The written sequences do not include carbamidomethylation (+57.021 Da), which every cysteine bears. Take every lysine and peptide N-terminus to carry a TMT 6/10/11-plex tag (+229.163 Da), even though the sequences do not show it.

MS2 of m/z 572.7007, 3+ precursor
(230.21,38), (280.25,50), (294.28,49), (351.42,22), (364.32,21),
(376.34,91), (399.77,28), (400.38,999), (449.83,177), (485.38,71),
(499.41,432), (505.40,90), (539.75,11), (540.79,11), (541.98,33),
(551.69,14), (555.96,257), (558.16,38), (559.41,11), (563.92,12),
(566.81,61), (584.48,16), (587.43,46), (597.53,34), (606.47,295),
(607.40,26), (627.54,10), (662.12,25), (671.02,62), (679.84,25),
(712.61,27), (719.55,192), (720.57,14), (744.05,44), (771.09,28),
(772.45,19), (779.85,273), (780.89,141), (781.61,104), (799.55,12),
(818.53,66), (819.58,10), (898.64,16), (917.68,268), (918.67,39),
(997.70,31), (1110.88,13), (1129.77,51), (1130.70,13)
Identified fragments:
m/z 376.34: y1
m/z 505.40: y2
m/z 606.47: y3
m/z 719.55: y4
m/z 818.53: y5
m/z 917.68: y6
m/z 1129.77: y8
m/z 587.43: b1
m/z 294.28: b1^2+
m/z 799.55: b3
m/z 400.38: b3^2+
m/z 898.64: b4
m/z 449.83: b4^2+
m/z 997.70: b5
m/z 499.41: b5^2+
m/z 1110.88: b6
m/z 555.96: b6^2+
m/z 671.02: b8^2+
m/z 351.42: y4-H2O^2+
m/z 781.61: b3-H2O
m/z 597.53: b7-H2O^2+
m/z 662.12: b8-H2O^2+
m/z 566.81: parent-H2O^3+
m/z 607.40: y3 13C
m/z 720.57: y4 13C
m/z 819.58: y5 13C
m/z 918.67: y6 13C
m/z 1130.70: y8 13C
Match: KPDVVITEK (confident)
PTMs: only the fixed ones | Chemical formula: C70[13C]12H141N14[15N]3O21 | Explained intensity: 79% | Bonds covered: 7 of 8 | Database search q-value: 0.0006 | Protein's organism: Homo sapiens | Observed mass: 1715.080 Da | Cleavage: one end was not made by the enzyme | Stretches of unproven order: P2-D3

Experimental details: Organism(s): Homo sapiens. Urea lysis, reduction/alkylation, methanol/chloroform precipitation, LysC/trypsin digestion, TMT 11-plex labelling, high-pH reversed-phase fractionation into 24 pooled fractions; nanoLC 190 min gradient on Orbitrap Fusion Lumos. The sample: run type: fraction series; strain: Jurkat; material: cells; health: T-cell acute lymphoblastic leukemia cell line; time: 4 hours; tmt channels: vehicle (DMSO) x3, ALV1 1 µM, ALV2 1 µM; fraction: 19. Digested with trypsin. Peptides were fragmented with CID and the spectra were recorded on Orbitrap Fusion Lumos. The fragment scans are low resolution (about ±0.5 m/z).